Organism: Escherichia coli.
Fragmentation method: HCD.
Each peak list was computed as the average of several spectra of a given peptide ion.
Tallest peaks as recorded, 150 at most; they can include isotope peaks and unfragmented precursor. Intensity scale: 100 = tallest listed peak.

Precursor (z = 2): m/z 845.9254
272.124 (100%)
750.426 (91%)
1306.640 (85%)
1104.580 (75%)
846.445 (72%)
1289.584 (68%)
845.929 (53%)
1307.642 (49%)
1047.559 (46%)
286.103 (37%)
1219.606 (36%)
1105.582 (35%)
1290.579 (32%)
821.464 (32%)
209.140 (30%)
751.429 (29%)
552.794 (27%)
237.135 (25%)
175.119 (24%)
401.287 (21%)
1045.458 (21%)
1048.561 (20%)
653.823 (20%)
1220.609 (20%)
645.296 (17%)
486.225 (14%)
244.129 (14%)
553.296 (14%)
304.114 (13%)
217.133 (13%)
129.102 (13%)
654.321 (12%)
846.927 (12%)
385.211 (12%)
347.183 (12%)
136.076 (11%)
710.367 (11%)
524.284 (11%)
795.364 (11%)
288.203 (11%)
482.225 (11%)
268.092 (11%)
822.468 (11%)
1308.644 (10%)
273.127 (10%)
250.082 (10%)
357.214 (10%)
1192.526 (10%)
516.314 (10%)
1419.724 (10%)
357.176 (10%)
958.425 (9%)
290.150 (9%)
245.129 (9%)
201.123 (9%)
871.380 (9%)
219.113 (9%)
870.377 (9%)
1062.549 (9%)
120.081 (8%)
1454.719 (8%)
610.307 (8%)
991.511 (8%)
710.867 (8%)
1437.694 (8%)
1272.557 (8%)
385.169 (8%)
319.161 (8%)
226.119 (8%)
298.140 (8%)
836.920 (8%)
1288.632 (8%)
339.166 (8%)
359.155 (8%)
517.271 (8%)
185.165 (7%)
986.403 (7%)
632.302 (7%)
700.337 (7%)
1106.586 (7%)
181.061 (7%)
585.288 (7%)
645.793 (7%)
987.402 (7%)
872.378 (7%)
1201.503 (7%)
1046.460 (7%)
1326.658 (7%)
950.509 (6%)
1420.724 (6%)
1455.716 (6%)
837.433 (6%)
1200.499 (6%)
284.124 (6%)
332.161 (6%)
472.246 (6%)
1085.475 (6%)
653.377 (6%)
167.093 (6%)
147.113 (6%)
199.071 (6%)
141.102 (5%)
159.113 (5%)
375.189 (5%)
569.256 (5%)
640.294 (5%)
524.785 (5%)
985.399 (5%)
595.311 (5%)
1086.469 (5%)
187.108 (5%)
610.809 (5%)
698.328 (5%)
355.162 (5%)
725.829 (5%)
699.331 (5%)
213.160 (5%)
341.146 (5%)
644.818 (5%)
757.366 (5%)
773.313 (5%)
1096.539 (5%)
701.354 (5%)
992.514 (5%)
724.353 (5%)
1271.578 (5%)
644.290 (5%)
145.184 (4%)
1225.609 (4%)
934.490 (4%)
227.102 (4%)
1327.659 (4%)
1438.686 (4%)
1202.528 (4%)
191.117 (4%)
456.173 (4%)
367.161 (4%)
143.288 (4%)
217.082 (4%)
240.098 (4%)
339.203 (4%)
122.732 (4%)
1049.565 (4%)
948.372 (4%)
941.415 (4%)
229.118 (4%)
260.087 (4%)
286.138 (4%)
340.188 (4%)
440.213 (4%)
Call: HVQTYAGPIEIYGDK
ID confidence: probable, 90%
Modifications: none
Calculated monoisotopic mass: 1689.8362 Da
Explained intensity: 19%
Cleavages seen: 12 of 14
Residues the ladder does not order: H1-V2, G13-D14
Annotation:
precursor 2+ M+1 846.445
precursor 2+ 845.929
a(2) 209.140
b(2) 237.135
y(2)-H2O 244.129
y(1)-H2O 129.102
b(3)-H2O 347.183
immonium Y 136.076
y(4) 482.225
y(10) 1062.549
y(13) 1454.719
y(9) 991.511
y(13)-NH3 1437.694
y(3) 319.161
precursor-H2O 2+ 836.920
b(6) 700.337
y(12) 1326.658
y(13) M+1 1455.716
y(7) 837.433
y(1) 147.113
y(5) 595.311
b(7) 757.366
b(10) 1096.539
y(9) M+1 992.514
y(6) 724.353
y(11) 1225.609
y(8) 934.490
y(12) M+1 1327.659
y(13)-NH3 M+1 1438.686
Another precursor seems to contribute: GDVISDGPEAPHDILR (2+, m/z 845.92): y(1) 175.119, b(3) 272.124, y(2) 288.203, b(4) 385.211, y(3) 401.287, b(5) 472.246, y(4) 516.314, b(7) 644.290, y(5) 653.377, y(6) 750.426, y(7) 821.464, b(9) 870.377, b(10) 941.415, y(8) 950.509, y(9) 1047.559, y(10) 1104.580, y(11) 1219.606, y(12) 1306.640, y(13) 1419.724